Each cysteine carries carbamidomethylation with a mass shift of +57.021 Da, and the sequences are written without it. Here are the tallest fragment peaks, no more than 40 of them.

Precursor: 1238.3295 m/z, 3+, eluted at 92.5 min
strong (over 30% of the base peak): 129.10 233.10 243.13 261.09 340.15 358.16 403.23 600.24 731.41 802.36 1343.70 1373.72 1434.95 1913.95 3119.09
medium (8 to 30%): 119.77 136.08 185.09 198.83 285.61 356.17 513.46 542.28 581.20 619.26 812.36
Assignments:
ion	m/z
y1-H2O	129.10
a2	233.10
b2	261.09
internal LED-H2O	340.15
b3-H2O	356.17
internal LED	358.16
y4	403.23
b5-H2O	600.24
y7	731.41
b7	802.36
y13	1373.72
Candidates, best first:
1. EMLEDIAILTGGQVISEELGLKLETADISQLGQAK	60%
2. none of these	40%
Measured neutral mass: 3711.967 Da

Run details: Conditions of this sample: material: cell pellet. Enzyme: trypsin. Instrument for these spectra: Q Exactive.